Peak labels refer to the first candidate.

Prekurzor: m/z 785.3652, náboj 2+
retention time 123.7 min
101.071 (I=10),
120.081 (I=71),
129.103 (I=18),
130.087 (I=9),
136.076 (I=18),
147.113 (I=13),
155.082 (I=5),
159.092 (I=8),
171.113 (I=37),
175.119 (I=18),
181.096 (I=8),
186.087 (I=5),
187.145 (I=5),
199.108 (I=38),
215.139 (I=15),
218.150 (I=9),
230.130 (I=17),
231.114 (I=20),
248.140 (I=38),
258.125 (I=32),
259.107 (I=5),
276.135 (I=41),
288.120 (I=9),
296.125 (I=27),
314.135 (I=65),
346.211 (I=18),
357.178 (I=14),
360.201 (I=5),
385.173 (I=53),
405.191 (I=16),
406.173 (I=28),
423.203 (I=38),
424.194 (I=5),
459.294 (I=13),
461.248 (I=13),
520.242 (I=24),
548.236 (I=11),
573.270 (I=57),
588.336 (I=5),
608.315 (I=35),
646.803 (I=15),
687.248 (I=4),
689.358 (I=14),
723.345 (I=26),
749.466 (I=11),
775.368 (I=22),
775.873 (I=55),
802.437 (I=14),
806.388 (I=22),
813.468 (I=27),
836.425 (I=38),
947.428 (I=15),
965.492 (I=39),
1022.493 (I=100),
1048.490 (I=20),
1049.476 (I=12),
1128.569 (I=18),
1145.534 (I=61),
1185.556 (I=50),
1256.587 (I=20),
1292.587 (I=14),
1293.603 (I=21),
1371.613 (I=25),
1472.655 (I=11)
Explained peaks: 120.081 is F immonium; 136.076 is Y immonium; 171.113 is a_2; 175.119 is y_1; 181.096 is b_2-H2O; 186.087 is int GAG; 199.108 is b_2; 288.120 is int TDA; 296.125 is b_3-H2O; 314.135 is b_3; 357.178 is a_4; 360.201 is y_4; 385.173 is b_4; 461.248 is y_5; 520.242 is a_5; 548.236 is b_5; 608.315 is y_6; 723.345 is y_7; 836.425 is y_8; 1022.493 is y_10; 1185.556 is y_11; 1256.587 is y_12; 1371.613 is y_13; 1472.655 is y_14
Rank 1: PTDAYGELDFTGAGR
Match confidence: 99%
Modifications: none
Theoretical neutral mass: 1568.7107 Da
Error: +3.3 ppm
Bonds covered: 11 of 14
Protein match: Transient receptor potential cation channel subfamily M member 4 (TRPM4, Q8TD43)
Location: 71-85
Measured neutral mass: 1568.716 Da

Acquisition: The sample under study is from Homo sapiens. The sample: material: colorectal tissue, microdissected cells (FFPE); clinical group: adenoma. Protease: trypsin. Peptide fragmentation: HCD.